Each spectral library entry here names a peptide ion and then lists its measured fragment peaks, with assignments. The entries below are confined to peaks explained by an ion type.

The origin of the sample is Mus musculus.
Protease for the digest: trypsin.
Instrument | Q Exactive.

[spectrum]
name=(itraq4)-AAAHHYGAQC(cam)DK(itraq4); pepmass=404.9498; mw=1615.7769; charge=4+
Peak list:
291.215; 999 = y1
110.071; 793 = Imm-H
495.280; 685 = b4
426.715; 539 = b7²⁺
316.673; 538 = b5²⁺
358.221; 481 = b3
467.285; 396 = a4
136.076; 186 = Imm-Y
398.205; 139 = b6²⁺
133.043; 128 = Imm-C(cam)
129.066; 117 = int(GA)
566.274; 114 = y3
145.108; 114 = cleaved tag
462.234; 109 = b8²⁺
287.184; 80 = b2
330.226; 75 = a3
221.092; 66 = int(YG)
632.339; 63 = b5
301.129; 61 = int(HY)
101.071; 60 = Imm-Q
549.248; 52 = y3-NH3
388.232; 52 = y2-H2O
273.135; 52 = int(HY-CO)
604.344; 47 = a5
358.152; 43 = int(HYG)
216.146; 32 = b1
Confidence: very high, 99%

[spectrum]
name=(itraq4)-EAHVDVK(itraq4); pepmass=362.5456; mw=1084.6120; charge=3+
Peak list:
291.215; 999 = y1
110.071; 971 = Imm-H
390.283; 609 = y2
345.189; 384 = b2
274.152; 344 = b1
454.253; 313 = a3
145.108; 253 = cleaved tag
482.248; 214 = b3
505.311; 212 = y3
241.628; 152 = b3²⁺
246.157; 122 = a1
181.108; 78 = int(AH-CO)
317.194; 77 = a2
348.675; 51 = b5²⁺
209.103; 51 = int(AH)
Confidence: very high, 99%

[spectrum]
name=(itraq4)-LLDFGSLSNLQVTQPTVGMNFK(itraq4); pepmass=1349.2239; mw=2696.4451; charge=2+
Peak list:
486.304; 999 = b3
1037.556; 540 = y8
740.388; 413 = y5
258.193; 302 = b1
438.283; 299 = y2
291.214; 286 = y1
759.416; 278 = b6-H2O
552.327; 277 = y3
777.428; 237 = b6
690.395; 226 = b5
145.108; 198 = cleaved tag
633.372; 175 = b4
872.499; 145 = b7-H2O
371.278; 145 = b2
839.456; 126 = y6
230.197; 111 = a1
683.365; 111 = y4
1091.576; 106 = b9
605.378; 102 = a4
959.531; 92 = b8-H2O
977.542; 85 = b8
1204.670; 84 = b10
749.428; 77 = a6
940.503; 70 = y7
890.510; 69 = b7
1148.595; 60 = y9-NH3
1020.534; 59 = y8-NH3
535.301; 58 = y3-NH3
1266.655; 57 = y10
1073.571; 47 = b9-H2O
199.107; 46 = int(PT)
1147.596; 45 = y9-H2O
355.197; 40 = int(PTVG)
723.367; 40 = y5-NH3
315.166; 40 = int(LSN)
230.113; 39 = int(TQ)
Confidence: very high, 99%

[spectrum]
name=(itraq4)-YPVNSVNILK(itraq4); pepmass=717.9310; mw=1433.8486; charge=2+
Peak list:
145.108; 999 = cleaved tag
291.214; 861 = y1
404.299; 673 = y2
631.426; 445 = y4
308.172; 440 = b1
1127.691; 421 = y9
931.570; 288 = y7
517.382; 257 = y3
311.171; 238 = int(PVN)
280.177; 221 = a1
611.317; 209 = int(PVNSVN)
169.133; 199 = int(PV-CO)
136.076; 183 = Imm-Y
398.203; 160 = int(PVNS)
918.481; 152 = b7
817.527; 148 = y6
197.129; 142 = int(PV)
301.150; 132 = int(VNS)
504.294; 131 = b3
730.494; 109 = y5
618.336; 107 = b4
687.357; 99 = b5-H2O
Confidence: very high, 99%